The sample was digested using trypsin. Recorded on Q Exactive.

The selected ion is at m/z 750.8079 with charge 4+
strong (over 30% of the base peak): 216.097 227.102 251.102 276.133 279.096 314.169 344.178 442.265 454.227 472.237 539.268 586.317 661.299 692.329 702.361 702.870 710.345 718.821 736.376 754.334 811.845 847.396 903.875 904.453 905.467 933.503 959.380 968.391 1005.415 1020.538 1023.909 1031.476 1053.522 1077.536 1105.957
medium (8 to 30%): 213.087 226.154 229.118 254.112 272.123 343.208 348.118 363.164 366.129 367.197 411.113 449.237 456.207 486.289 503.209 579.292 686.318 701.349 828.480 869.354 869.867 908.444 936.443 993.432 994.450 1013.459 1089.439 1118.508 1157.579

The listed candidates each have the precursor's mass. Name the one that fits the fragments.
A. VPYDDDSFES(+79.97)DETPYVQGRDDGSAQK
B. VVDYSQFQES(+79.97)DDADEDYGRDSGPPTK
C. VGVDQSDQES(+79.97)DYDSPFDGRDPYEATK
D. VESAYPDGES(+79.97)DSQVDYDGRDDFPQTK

Choice B (VVDYSQFQES(+79.97)DDADEDYGRDSGPPTK). b and y ions matched in the spectrum: 0 for A, 12 for B, 1 for C and 1 for D.

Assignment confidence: very strong, 98%
Explained peaks: 314.169 b3+; 348.118 internal DYS-H2O; 363.164 internal SQF; 366.129 internal DYS; 442.265 y4+; 539.268 y10++; 586.317 y6+; 661.299 y12++; 692.329 b6+; 701.349 y7+; 718.821 y13++; 754.334 y14++; 811.845 y15++; 869.354 y16++; 903.875 y17-H3PO4++; 968.391 y18-H3PO4++; 1077.536 y10+; 1105.957 y20-H3PO4++